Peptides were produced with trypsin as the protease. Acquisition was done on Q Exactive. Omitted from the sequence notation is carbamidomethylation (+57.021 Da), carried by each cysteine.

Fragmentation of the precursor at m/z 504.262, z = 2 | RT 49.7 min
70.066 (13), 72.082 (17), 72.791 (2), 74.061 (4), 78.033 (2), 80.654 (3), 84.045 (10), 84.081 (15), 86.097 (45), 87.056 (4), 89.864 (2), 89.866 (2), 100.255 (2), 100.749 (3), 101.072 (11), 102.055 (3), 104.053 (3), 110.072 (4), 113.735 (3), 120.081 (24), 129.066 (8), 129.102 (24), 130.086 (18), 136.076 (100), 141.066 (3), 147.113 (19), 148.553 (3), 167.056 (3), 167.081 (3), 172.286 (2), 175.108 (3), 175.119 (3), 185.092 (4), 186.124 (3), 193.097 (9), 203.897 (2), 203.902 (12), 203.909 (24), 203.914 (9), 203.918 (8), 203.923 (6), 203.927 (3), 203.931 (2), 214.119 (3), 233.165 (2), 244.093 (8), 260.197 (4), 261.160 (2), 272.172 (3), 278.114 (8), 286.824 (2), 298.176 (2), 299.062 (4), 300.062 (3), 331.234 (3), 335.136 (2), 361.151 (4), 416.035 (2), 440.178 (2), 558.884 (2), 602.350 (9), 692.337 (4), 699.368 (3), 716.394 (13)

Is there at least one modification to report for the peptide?
The answer is no.

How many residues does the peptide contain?
10 residues long.

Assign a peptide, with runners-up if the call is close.
#1 AGYNVGDALK	99%

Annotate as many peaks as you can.
y1 at 147.113, y2 at 260.197, y3 at 331.234, y6 at 602.350, y7 at 716.394, b2 at 129.066, y1-H2O at 129.102, y1-NH3 at 130.086, y7-NH3 at 699.368, a2 at 101.072, int. NV-CO at 186.124, int. NV at 214.119, int. GDA at 244.093, int. YN at 278.114, int. GYN at 335.136, immonium V at 72.082, immonium K-NH3 at 84.081, immonium L/I at 86.097, immonium N at 87.056, immonium Y at 136.076

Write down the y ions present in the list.
y1, y2, y3, y6 and y7.

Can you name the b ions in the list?
b2.

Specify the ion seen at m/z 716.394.
At m/z 716.394 the ion is y7, which denotes the last 7 residues (NVGDALK), charge 1+.